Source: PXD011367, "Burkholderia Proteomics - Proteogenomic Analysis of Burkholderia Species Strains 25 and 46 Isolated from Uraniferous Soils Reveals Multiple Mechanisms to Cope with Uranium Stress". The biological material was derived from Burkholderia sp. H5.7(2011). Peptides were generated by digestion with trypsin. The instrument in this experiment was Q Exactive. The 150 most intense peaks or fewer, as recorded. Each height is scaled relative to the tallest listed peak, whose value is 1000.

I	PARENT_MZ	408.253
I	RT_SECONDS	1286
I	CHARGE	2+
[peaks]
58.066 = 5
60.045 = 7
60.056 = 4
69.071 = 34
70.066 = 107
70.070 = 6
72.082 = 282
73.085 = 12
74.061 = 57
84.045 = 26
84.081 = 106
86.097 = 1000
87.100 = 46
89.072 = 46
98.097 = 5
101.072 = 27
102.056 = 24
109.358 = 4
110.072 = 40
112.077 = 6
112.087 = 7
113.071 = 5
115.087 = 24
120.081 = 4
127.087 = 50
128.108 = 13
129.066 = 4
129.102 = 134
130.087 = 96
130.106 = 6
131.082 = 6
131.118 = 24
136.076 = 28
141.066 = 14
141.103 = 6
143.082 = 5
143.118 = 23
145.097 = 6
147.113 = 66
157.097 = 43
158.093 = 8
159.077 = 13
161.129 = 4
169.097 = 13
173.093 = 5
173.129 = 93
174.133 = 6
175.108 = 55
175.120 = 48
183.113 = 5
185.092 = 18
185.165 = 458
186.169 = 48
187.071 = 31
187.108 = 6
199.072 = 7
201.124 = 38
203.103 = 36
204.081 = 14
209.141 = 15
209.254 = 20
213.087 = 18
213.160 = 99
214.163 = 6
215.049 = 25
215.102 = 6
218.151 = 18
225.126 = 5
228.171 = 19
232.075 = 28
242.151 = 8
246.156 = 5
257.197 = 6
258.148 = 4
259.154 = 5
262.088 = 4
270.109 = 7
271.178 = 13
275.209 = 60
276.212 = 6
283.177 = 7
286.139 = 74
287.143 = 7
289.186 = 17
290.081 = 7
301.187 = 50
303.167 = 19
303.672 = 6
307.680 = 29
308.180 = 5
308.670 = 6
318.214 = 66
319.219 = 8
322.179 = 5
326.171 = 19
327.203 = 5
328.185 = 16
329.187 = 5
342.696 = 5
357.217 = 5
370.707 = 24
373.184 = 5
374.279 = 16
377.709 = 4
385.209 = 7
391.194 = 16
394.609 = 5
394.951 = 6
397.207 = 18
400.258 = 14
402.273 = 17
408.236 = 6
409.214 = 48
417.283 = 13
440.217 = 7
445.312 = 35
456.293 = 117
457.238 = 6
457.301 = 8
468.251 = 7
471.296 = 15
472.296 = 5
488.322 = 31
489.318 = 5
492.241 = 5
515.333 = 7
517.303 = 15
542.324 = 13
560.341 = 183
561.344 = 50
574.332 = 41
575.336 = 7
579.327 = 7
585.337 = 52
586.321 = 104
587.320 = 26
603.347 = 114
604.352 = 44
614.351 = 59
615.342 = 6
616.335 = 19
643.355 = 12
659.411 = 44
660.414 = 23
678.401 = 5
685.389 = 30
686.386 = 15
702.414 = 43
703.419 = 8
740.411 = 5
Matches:
  LVDGLK[+43.0058]K (probable)
Modifications: carbamylation on K6; Explained intensity: 57%; Bond coverage: 6 of 6; Measured neutral mass: 814.491 Da; Order taken from the database: none
Peak identities: 72.082 imm. V, 73.085 imm. V+i, 84.081 imm. K-NH3, 86.097 imm. L/I, 87.100 imm. L/I+i, 129.102 y1-H2O, 130.087 y1-NH3, 130.106 y1-H2O+i, 147.113 y1, 185.165 a2, 186.169 a2+i, 187.108 VD-CO internal, 213.160 b2, 214.163 b2+i, 215.102 VD internal, 286.139 DGL internal, 287.143 DGL internal+i, 301.187 y2-NH3, 318.214 y2, 319.219 y2+i, 328.185 b3, 329.187 b3+i, 385.209 b4, 457.238 DGLK[+43.0058] internal, 471.296 y4-NH3, 472.296 y4-NH3+i, 488.322 y4, 585.337 y5-H2O, 586.321 y5-NH3, 587.320 y5-NH3+i, 603.347 y5, 604.352 y5+i, 685.389 y6-NH3, 702.414 y6, 703.419 y6+i